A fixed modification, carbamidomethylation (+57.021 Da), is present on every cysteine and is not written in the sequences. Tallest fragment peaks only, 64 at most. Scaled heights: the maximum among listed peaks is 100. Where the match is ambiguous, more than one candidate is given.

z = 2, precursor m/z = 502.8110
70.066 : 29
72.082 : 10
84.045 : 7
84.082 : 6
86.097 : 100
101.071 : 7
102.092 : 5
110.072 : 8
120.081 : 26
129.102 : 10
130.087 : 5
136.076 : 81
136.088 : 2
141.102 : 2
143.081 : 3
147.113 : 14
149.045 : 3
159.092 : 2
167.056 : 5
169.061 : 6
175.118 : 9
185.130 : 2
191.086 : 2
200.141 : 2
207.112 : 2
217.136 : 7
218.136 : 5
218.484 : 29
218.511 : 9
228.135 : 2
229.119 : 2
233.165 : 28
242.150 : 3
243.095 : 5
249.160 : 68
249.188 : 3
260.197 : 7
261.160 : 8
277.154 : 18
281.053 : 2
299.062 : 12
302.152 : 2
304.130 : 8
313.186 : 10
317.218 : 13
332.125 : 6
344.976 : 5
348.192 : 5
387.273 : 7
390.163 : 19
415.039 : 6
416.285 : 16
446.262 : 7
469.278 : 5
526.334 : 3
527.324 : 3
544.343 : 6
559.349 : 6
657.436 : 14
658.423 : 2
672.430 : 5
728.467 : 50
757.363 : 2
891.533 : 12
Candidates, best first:
1. LYALQVGLK, probability 0.99
Modified residues: none
Molecular formula: C48H81N11O12
Mass error: +0.8 ppm
Cleavages seen: 8 of 8
Marked peaks: 72.082 imm. V, 84.045 imm. Q-NH3, 84.082 imm. K-NH3, 86.097 imm. L/I, 101.071 imm. Q, 129.102 y1-H2O, 130.087 y1-NH3, 136.076 imm. Y, 147.113 y1, 185.130 int. AL, 200.141 int. QV-CO, 228.135 int. QV, 242.150 int. LQ, 249.160 a2, 260.197 y2, 277.154 b2, 313.186 int. ALQ, 317.218 y3, 348.192 b3, 416.285 y4, 446.262 y8++, 527.324 y5-NH3, 544.343 y5, 657.436 y6, 728.467 y7, 891.533 y8

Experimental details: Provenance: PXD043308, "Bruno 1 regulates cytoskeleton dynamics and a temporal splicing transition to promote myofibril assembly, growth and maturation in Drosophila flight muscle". Organism of origin: Drosophila melanogaster. Sample details: material: flight muscle. The digest was prepared with trypsin. Spectra were acquired by HCD fragmentation; the instrument was Q Exactive HF.